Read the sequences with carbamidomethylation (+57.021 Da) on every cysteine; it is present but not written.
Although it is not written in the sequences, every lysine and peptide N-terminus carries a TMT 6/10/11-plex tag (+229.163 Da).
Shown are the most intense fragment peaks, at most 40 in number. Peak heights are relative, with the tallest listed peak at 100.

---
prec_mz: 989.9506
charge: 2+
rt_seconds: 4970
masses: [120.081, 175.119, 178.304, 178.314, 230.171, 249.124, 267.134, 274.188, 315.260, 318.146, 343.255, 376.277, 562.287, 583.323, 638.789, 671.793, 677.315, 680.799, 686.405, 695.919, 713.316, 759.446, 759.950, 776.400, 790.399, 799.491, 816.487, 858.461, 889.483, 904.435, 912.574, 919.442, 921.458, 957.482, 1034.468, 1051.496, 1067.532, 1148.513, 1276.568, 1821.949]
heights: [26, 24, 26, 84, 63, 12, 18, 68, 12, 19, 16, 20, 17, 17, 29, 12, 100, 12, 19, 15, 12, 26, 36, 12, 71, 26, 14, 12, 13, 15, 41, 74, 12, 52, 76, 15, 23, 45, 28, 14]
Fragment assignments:
y2: 267.134
b3: 562.287
b4: 677.315
b5: 790.399
b6: 919.442
b7: 1034.468
b8: 1148.513
b9: 1276.568
y2-H2O: 249.124
imm. F: 120.081
intact tag: 230.171
What it could be:
- TCADLEDNQTTFSTF (99%)
PTMs: only the fixed ones; Cleavages seen: 8 of 14; Observed mass: 1977.887 Da; Peptide ends: one end was not made by the enzyme

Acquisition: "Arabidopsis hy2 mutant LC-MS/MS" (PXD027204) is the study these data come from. Organism: Arabidopsis thaliana. Conditions of this sample: strain: Col-4; material: seedlings; genotype: wild type; medium: half-strength Murashige and Skoog, 1% sucrose, agar; fraction: 5. Digest: trypsin. Instrument: Orbitrap Fusion Lumos; fragmentation: HCD.